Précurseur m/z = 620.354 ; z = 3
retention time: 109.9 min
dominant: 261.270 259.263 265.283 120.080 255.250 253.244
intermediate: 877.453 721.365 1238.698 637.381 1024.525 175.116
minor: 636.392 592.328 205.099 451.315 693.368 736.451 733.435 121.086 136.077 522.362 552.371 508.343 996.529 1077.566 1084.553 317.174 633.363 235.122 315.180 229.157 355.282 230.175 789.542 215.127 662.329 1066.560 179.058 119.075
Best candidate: [TMTpro]-TGEEVGFVVDAK[TMTpro] [99%]
Mods: a TMTpro tag on the N-terminus and a TMTpro tag on K12; Chemical formula: C71[13C]14H137N15[15N]4O26; Measured neutral mass: 1858.040 Da
Fragment annotation: imm F at 120.08 | y1 at 451.32 | y2 at 522.36 | b3 at 592.33 | y3 at 637.38 | a4 at 693.37 | b4 at 721.37 | y4 at 736.45 | b6 at 877.45 | a7 at 996.53 | b7 at 1024.53

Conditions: The sample was sourced from Cricetulus griseus. Recorded for this sample: run type: fraction series; strain: CHO-K1 GS; material: cells; extract: tryptic peptides, high pH reversed-phase fraction; fraction: fraction 2. The peptides result from digestion with trypsin. Run on timsTOF Pro.